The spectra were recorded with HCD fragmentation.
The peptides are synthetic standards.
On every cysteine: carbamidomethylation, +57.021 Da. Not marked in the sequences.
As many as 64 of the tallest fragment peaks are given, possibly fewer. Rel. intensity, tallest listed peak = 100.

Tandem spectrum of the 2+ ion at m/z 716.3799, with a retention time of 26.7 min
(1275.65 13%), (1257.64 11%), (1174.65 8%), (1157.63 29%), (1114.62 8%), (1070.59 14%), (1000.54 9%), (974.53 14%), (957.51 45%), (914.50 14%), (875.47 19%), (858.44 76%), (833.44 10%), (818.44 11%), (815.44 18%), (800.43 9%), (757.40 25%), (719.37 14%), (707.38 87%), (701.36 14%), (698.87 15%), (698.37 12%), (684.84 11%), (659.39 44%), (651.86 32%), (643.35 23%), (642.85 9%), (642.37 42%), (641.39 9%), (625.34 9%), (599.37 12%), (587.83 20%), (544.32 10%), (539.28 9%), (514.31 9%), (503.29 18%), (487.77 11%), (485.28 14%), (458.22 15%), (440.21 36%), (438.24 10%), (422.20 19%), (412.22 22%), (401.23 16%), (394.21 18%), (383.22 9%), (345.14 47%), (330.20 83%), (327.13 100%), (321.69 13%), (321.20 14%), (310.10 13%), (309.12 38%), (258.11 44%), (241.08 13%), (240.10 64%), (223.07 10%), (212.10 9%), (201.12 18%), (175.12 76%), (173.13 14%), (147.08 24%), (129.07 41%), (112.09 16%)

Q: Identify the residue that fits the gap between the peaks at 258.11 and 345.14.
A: It works out to 87.03, which fits serine (S) (residue mass 87.03).

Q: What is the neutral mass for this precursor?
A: Multiplying (m/z − 1.00728) by 2 gives a neutral mass of 1430.745 Da.

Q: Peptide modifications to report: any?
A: No, nothing to report.

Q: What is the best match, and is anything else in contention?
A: EQSLVTDQLSRR (very strong)

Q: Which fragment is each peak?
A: y1 = 175.12; y5 = 659.39; y7 = 875.47; y7^2 = 438.24; y8 = 974.53; y8^2 = 487.77; y9^2 = 544.32; y10 = 1174.65; y10^2 = 587.83; y11^2 = 651.86; b2 = 258.11; b3 = 345.14; b4 = 458.22; b11 = 1257.64; y3-17 = 401.23; y4-17 = 514.31; y5-18 = 641.39; y5-17 = 642.37; y6-17 = 757.40; y7-17 = 858.44; y8-17 = 957.51; y9-17 = 1070.59; y10-17 = 1157.63; y11-18^2 = 642.85; b2-18 = 240.10; b2-17 = 241.08; b3-18 = 327.13; b4-18 = 440.21; b5-18 = 539.28; precursor-18^2 = 707.38; int SL-28 = 173.13; int SL = 201.12; int QLSR = 485.28; imm. R-17 = 112.09

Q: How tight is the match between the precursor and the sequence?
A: The error is -1.8 ppm, given a calculated m/z of 716.3812.

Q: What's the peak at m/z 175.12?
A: You are looking at y1 at m/z 175.12, which corresponds to the last residue (R), charge 1+.

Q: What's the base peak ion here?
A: Peak m/z 327.13 -> b3-18: the first 3 residues (EQS), charge 1+ after loss of water.